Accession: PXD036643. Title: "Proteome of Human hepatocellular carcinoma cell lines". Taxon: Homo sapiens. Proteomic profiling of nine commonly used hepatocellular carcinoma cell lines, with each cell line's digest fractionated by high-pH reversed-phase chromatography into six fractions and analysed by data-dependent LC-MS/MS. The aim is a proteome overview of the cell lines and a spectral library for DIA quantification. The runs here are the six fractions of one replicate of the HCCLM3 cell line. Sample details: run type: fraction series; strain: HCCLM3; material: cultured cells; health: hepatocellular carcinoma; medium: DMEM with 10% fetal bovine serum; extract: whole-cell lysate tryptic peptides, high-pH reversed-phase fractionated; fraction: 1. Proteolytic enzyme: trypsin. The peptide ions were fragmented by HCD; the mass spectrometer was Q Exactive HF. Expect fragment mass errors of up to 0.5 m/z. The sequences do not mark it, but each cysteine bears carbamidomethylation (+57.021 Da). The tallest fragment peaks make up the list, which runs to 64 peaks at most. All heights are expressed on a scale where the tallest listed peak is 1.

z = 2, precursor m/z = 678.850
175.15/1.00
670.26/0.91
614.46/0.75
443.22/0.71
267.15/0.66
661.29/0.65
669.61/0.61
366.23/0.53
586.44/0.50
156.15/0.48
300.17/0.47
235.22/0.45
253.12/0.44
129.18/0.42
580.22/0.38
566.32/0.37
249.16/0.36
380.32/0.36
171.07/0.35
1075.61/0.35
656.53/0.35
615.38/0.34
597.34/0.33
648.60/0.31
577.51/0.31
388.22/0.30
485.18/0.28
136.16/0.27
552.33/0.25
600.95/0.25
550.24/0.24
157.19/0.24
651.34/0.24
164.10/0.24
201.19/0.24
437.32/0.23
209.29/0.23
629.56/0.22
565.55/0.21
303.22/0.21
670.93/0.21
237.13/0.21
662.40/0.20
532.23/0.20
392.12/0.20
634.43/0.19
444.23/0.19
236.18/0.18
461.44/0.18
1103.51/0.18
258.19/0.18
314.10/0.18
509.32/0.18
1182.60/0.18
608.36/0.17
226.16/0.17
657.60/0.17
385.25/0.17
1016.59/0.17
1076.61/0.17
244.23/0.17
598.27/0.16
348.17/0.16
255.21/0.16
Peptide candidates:
1. KGPGAGSALDDGRR, fair
Neutral mass: 1355.685 Da
Assignments: 175.15 (y1) | 255.21 (a3) | 314.10 (y2-NH3 or b8(2+)) | 388.22 (y3) | 485.18 (y4-H2O or b11(2+)) | 509.32 (y10(2+)) | 586.44 (y12(2+)) | 608.36 (b8-H2O) | 670.26 (precursor-H2O(2+)) | 1182.60 (b13)